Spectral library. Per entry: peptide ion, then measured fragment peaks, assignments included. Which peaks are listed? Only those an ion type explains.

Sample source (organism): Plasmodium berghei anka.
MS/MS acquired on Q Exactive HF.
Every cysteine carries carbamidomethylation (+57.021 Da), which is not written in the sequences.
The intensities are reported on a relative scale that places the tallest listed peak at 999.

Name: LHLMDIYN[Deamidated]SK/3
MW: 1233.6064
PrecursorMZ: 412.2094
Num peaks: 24
86.097 999 imm(L/I)
104.053 51 imm(M)
110.072 121 imm(H)
129.102 252 y1-H2O
130.086 138 y1-NH3
136.076 994 imm(Y)
147.113 220 y1
216.134 85 y2-H2O
223.156 115 a2
234.145 824 y2
251.151 701 b2
256.621 69 y4²⁺
331.160 59 y3-H2O
332.144 35 y3-NH3
349.172 582 y3
360.158 41 LMD internal
364.235 448 b3
494.227 77 y4-H2O
495.277 62 b4
497.219 159 HLMD internal
512.235 377 y4
582.309 54 a5
610.303 549 b5
723.385 79 b6
Assignment confidence: confident

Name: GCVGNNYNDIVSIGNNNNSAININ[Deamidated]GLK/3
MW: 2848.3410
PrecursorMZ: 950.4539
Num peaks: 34
201.123 77 SI internal
218.059 230 b2
229.093 82 NN internal
230.078 41 ND internal
260.197 85 y2
317.130 68 b3
317.218 258 y3
343.163 43 NDI internal
372.191 39 SIGN internal
374.149 59 b4
414.234 50 y4-H2O
415.221 65 y4-NH3
432.245 999 y4
545.328 267 y5
585.206 149 b6-NH3
659.372 739 y6
713.848 76 y14-NH3²⁺
748.277 109 b7-NH3
772.456 357 y7
778.905 52 y15²⁺
843.496 293 y8
930.527 311 y9
994.365 176 b9
1044.577 235 y10
1090.430 104 b10-NH3
1107.450 109 b10
1189.497 114 b11-NH3
1190.481 51 b11-NH3 isotope
1206.521 54 b11
1272.644 72 y12
1386.685 68 y13
1406.644 53 b13
1443.719 256 y14
1643.848 99 y16
Assignment confidence: confident